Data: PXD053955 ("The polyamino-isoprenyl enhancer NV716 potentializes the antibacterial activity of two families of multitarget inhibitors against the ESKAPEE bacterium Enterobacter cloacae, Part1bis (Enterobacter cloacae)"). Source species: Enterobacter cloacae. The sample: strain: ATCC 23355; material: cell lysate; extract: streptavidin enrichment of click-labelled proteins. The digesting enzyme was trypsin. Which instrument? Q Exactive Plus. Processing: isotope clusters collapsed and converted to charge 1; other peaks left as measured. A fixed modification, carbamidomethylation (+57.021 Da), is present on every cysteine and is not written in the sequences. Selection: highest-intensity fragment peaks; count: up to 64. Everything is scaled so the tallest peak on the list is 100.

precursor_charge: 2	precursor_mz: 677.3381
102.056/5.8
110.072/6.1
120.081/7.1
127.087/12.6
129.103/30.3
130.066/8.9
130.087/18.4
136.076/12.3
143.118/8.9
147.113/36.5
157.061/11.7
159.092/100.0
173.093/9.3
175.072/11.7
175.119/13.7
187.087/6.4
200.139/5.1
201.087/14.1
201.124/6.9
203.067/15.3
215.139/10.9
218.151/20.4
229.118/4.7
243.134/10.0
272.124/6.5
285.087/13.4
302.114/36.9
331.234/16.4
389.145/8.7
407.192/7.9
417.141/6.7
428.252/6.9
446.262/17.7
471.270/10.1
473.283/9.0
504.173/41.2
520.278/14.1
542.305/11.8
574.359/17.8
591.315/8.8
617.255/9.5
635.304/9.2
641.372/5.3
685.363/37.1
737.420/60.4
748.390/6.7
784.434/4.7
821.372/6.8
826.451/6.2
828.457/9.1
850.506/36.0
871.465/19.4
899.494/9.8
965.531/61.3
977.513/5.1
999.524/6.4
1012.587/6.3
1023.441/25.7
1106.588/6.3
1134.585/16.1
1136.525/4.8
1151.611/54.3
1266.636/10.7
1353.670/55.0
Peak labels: y1 = 147.11; y2 = 218.15; y3 = 331.23; y4 = 446.26; y5 = 574.36; y6 = 737.42; y7 = 850.51; y8 = 965.53; y9 = 1151.61; y10 = 1266.64; b2 = 203.07; b3 = 389.15; b4 = 504.17; b5 = 617.26; b8 = 1023.44; b9 = 1136.53; y1-H2O = 129.10; y1-NH3 = 130.09; y2-H2O = 200.14; y2-NH3 = 201.12; y4-H2O = 428.25; y9-NH3 = 1134.59; a2 = 175.07; prec = 1353.67; DI internal = 229.12; DW internal = 302.11; YKD internal = 407.19; DWD internal = 417.14; DIYK internal = 520.28; immonium Y = 136.08; immonium W = 159.09
Possible peptides:
1. SDWDIYKDIAK, secure
Monoisotopic mass: 1352.6612 Da
Error: +0.3 ppm
Observed mass: 1352.662 Da